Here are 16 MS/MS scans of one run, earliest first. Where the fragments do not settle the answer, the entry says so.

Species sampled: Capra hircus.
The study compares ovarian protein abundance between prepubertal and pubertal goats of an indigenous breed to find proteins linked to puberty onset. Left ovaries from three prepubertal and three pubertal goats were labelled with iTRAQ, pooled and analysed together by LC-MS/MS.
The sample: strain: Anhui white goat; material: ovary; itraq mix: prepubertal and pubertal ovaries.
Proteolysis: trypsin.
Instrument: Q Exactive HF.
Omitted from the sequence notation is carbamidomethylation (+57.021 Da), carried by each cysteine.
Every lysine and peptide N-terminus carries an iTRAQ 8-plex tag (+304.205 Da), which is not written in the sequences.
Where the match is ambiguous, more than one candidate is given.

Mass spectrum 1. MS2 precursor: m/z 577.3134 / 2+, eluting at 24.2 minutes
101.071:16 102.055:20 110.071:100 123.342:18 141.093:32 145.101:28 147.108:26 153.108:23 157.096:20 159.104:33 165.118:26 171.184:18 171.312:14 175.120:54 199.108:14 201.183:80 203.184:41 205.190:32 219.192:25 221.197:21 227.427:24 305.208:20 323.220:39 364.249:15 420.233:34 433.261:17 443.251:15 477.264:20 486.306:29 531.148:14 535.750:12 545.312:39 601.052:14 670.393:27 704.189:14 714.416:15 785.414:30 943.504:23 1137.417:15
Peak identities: -
Potential peptides: unidentified

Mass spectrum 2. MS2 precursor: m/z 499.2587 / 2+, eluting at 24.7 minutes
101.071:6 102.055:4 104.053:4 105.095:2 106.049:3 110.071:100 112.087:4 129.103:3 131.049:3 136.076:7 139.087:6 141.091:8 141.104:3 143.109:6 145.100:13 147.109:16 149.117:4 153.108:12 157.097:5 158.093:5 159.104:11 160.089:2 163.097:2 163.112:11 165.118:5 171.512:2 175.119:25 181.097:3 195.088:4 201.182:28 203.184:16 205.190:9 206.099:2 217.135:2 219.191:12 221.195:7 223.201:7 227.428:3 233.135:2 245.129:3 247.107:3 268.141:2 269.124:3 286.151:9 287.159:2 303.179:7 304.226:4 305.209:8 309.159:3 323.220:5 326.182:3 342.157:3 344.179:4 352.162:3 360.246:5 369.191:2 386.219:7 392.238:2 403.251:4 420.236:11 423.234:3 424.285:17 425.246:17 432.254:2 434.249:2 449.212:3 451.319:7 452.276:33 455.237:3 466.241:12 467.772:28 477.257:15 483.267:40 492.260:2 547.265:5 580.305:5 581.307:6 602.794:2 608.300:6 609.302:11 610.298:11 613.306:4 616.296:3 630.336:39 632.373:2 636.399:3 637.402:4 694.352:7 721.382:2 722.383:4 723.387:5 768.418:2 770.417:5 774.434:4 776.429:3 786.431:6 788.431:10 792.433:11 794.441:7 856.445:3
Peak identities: -
Potential peptides: no confident match

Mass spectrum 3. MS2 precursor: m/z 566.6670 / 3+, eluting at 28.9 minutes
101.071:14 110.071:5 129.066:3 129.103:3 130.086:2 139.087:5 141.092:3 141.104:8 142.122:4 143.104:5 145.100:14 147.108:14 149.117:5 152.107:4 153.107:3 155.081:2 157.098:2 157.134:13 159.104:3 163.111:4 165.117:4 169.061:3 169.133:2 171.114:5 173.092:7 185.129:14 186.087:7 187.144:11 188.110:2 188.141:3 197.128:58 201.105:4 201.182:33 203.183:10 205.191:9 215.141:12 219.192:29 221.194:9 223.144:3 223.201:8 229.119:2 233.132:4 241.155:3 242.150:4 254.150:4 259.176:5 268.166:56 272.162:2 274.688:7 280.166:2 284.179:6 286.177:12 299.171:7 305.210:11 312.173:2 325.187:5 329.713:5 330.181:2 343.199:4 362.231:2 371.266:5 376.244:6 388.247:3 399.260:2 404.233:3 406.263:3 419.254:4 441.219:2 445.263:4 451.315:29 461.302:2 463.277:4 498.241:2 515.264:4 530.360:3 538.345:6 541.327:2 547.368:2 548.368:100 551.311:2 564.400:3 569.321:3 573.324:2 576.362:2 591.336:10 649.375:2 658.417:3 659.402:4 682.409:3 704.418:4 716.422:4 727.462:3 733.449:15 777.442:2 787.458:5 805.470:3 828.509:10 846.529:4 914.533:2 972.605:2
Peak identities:
mz,ion
451.32,y_1
538.35,y_2
376.24,b_1
463.28,b_2
591.34,b_3
704.42,b_4
805.47,b_5
649.38,y_3-NH3
777.44,y_4-NH3
445.26,b_2-H2O
573.32,b_3-H2O
787.46,b_5-H2O
101.07,Q immonium
305.21,intact tag
Potential peptides:
1. ASQLTVQQSK, 0.85
Bond coverage: 7 of 9 | Stretches of unproven order: V6-Q8

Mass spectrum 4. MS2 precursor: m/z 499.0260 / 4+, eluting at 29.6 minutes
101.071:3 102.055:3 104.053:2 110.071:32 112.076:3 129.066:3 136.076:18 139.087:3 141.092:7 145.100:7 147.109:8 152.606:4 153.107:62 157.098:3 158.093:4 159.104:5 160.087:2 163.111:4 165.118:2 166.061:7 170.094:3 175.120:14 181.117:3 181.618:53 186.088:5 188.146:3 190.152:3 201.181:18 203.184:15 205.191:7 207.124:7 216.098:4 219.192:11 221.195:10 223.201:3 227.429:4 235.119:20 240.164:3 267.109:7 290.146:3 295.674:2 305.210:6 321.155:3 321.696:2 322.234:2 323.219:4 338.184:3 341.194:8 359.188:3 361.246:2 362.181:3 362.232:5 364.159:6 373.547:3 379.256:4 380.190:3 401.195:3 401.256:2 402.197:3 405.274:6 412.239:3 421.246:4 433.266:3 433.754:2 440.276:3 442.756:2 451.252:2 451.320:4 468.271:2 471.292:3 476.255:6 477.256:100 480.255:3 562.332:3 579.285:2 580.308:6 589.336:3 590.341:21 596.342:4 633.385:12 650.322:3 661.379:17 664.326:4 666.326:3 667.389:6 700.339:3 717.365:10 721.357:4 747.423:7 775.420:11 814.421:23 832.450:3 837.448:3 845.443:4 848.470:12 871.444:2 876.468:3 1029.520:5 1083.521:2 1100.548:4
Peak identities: -
Potential peptides: none found

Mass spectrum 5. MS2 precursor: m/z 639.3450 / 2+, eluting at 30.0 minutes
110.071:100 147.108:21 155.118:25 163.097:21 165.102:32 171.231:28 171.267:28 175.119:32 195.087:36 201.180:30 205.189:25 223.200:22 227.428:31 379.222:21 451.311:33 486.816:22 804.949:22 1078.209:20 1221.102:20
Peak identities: -
Potential peptides: no confident match

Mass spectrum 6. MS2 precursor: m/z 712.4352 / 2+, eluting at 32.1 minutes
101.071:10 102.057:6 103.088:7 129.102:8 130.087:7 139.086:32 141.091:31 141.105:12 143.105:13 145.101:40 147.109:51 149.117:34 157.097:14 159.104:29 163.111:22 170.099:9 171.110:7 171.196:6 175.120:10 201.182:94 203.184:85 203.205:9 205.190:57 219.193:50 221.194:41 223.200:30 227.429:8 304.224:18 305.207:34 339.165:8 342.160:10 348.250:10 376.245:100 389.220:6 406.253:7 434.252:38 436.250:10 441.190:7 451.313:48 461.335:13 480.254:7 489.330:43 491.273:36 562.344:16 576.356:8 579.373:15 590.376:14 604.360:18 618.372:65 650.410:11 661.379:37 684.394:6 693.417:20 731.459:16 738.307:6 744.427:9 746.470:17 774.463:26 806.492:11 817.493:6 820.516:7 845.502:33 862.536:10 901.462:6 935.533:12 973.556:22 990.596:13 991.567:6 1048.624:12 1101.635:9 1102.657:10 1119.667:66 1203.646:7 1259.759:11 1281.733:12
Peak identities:
mz,ion
451.31,y_1
579.37,y_2
693.42,y_3
806.49,y_4
935.53,y_5
1048.62,y_6
376.25,b_1
489.33,b_2
618.37,b_3
731.46,b_4
845.50,b_5
973.56,b_6
562.34,y_2-NH3
348.25,a_1
461.34,a_2
590.38,a_3
101.07,Q immonium
Potential peptides:
1. ALELNQK, 0.90
Bond coverage: 6 of 6 | Stretches of unproven order: none

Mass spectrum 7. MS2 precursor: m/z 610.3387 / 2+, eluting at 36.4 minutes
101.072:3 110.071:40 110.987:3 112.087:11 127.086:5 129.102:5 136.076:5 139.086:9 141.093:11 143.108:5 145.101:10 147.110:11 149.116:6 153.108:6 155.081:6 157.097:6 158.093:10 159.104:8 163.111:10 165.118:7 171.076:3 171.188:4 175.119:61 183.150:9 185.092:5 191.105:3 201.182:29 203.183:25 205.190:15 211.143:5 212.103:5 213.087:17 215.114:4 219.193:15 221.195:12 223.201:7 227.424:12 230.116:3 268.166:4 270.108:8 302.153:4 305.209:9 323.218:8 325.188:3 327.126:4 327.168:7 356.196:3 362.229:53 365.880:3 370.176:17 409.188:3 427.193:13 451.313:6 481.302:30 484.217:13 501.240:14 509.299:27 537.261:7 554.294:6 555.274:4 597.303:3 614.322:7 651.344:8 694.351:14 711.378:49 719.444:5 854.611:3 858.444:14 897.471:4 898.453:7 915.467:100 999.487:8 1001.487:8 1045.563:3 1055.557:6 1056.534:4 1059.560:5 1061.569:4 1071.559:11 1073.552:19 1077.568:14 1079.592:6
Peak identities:
mz,ion
175.12,y_1
501.24,y_5
614.32,y_6
711.38,y_7
356.20,y_7++
858.44,y_8
362.23,b_1
509.30,b_2
719.44,b_4
1045.56,b_8
158.09,y_1-NH3
370.18,y_3-NH3
427.19,y_4-NH3
484.22,y_5-NH3
597.30,y_6-NH3
694.35,y_7-NH3
481.30,a_2
212.10,internal-GGP
268.17,internal-PLG
270.11,internal-GPD
325.19,internal-PLGG
112.09,R-NH3 immonium
Potential peptides:
1. GFPLGGPDR, 0.65

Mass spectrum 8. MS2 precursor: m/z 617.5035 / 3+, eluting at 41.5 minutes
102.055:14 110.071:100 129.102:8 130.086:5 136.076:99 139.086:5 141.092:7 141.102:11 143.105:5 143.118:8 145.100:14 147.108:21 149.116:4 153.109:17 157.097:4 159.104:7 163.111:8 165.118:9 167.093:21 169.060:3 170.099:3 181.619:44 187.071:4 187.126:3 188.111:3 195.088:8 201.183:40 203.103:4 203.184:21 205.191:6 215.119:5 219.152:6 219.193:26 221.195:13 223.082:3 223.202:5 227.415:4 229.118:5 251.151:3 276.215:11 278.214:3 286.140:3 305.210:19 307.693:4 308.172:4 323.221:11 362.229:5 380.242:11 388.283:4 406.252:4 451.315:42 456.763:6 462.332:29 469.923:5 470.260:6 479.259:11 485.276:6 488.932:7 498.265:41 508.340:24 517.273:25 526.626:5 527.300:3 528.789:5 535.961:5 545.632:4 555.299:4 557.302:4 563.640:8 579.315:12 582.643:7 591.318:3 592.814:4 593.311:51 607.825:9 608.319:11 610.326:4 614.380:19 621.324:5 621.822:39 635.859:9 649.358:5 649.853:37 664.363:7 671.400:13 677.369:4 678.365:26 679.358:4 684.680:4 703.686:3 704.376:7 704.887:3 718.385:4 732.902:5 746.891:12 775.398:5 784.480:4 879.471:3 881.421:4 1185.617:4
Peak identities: -
Potential peptides: none found

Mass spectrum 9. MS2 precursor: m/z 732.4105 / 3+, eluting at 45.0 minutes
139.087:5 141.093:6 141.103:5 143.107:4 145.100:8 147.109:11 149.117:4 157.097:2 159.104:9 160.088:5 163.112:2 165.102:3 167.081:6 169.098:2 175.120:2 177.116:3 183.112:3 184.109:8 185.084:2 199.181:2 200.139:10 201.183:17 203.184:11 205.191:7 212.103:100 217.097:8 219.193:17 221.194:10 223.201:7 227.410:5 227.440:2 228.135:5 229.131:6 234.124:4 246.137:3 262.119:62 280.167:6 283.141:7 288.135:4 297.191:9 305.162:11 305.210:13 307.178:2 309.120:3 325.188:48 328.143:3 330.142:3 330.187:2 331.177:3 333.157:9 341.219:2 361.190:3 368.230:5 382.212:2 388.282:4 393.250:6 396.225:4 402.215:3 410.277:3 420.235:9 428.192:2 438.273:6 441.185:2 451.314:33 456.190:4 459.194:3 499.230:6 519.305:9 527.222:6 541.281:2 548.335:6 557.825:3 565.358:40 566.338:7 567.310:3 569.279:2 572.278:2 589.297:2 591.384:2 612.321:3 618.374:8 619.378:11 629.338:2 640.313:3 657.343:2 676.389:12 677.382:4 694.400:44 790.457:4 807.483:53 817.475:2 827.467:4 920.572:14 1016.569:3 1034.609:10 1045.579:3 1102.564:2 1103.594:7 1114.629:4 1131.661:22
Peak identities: -
Potential peptides: not identified

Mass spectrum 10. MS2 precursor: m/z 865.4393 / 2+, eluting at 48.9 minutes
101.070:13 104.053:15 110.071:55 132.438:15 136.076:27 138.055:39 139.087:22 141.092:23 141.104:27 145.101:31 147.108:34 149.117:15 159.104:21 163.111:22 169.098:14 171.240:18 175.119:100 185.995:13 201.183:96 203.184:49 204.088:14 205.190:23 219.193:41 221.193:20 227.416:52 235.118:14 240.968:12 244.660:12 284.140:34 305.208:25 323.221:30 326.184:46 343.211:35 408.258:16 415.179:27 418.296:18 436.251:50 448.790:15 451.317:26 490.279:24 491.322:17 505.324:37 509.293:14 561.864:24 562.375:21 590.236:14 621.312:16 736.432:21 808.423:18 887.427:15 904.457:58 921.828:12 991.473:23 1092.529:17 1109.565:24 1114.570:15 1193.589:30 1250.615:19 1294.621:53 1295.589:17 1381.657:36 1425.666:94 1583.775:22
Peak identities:
mz,ion
175.12,y_1
343.21,y_3
490.28,y_4
621.31,y_5
904.46,y_7
991.47,y_8
1092.53,y_9
1193.59,y_10
1294.62,y_11
436.25,b_1
1109.57,b_7
326.18,y_3-NH3
887.43,y_7-NH3
808.42,b_5-H2O
408.26,a_1
415.18,internal-PWM
104.05,M immonium
Potential peptides:
1. MTTTSPWMFPAR, 0.99
Bond coverage: 9 of 11 | Stretches of unproven order: P6-W7, P10-A11

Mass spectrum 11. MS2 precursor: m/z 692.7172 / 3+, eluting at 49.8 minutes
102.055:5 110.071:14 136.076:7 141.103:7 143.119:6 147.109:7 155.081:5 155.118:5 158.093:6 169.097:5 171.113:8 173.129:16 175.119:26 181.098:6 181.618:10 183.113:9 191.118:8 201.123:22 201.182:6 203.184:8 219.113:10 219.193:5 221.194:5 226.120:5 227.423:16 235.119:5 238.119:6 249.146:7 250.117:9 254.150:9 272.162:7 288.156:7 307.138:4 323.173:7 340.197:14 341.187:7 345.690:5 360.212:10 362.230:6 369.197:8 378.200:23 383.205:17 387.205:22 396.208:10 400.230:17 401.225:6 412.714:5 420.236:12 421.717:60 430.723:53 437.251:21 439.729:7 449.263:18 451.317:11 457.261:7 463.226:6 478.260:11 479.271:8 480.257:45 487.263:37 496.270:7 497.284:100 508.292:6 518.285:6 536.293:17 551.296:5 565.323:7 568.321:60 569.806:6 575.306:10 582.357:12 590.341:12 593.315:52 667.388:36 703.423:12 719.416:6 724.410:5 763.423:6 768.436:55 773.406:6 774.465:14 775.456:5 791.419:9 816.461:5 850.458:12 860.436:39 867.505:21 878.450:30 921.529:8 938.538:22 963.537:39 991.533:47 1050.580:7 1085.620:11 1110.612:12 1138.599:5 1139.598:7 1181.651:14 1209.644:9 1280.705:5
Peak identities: -
Potential peptides: no confident match

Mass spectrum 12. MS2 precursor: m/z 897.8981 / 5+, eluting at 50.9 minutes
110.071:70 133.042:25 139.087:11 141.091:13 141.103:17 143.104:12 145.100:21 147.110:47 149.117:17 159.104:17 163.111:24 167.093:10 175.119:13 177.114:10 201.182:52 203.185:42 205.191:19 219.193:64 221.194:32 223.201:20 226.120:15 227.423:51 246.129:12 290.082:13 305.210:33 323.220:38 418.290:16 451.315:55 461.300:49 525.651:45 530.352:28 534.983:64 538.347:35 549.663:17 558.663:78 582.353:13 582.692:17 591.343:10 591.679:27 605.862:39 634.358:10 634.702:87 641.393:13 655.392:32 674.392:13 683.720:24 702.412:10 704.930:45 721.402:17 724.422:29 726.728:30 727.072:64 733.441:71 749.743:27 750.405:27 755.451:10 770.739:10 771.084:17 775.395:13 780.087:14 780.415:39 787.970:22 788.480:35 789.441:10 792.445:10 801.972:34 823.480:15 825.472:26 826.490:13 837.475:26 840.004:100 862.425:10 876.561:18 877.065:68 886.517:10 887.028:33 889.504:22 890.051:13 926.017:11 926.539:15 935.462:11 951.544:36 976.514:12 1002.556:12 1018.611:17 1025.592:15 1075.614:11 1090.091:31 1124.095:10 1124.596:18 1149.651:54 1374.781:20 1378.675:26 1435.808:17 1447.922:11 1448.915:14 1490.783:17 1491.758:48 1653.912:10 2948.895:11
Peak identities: -
Potential peptides: none found

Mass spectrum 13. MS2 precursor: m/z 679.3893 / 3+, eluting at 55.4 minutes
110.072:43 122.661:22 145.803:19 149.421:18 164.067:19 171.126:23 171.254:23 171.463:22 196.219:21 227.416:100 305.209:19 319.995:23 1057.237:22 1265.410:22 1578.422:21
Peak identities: -
Potential peptides: none found

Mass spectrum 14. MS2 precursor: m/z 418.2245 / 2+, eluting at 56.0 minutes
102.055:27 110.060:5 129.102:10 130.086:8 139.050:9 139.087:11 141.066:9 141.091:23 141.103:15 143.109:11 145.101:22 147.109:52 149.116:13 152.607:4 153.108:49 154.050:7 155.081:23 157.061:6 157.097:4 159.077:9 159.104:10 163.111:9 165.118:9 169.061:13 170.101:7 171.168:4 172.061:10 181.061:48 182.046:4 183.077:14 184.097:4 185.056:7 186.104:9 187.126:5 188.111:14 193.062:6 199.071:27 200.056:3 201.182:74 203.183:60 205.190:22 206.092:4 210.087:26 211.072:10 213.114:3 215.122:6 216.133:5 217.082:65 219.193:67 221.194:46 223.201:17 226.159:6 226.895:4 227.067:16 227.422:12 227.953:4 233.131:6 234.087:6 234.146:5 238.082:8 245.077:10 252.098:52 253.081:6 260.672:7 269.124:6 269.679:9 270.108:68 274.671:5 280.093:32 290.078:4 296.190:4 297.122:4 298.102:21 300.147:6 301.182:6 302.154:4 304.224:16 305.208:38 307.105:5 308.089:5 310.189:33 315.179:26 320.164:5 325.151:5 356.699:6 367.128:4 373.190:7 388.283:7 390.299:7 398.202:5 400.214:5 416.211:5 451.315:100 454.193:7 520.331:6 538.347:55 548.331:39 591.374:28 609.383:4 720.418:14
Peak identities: -
Potential peptides: unidentified

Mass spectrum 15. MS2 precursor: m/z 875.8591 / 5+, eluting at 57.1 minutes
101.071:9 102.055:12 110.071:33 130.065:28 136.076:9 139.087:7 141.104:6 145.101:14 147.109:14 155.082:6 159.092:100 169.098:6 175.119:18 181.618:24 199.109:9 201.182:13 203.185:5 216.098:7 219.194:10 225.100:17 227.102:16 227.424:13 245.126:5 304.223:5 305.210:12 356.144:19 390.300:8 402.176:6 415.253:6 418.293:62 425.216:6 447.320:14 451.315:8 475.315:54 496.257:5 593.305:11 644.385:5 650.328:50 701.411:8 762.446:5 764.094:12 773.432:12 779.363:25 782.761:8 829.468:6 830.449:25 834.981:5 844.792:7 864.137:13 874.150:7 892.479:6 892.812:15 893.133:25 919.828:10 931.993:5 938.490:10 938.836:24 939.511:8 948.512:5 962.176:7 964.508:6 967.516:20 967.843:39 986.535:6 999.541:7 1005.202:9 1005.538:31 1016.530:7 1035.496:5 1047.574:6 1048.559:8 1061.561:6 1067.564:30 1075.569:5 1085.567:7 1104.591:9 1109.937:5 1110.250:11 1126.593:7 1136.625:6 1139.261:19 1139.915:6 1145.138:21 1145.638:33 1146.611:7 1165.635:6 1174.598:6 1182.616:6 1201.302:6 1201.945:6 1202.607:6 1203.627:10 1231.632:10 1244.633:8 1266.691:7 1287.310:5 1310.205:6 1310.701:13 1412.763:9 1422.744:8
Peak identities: -
Potential peptides: unknown

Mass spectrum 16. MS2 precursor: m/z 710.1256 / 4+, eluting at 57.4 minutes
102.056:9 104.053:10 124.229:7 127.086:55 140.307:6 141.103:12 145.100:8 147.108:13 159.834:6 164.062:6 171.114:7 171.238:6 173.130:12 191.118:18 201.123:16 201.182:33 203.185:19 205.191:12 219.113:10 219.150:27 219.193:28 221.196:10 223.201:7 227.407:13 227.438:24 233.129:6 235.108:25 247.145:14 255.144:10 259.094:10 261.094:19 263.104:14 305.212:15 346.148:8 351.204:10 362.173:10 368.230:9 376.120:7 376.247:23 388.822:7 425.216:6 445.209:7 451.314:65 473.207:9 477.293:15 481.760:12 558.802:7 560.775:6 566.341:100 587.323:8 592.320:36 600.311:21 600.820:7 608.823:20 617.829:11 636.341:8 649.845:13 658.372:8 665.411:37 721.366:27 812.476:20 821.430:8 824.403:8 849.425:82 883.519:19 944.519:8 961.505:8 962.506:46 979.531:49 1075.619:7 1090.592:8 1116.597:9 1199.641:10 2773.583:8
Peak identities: -
Potential peptides: no confident match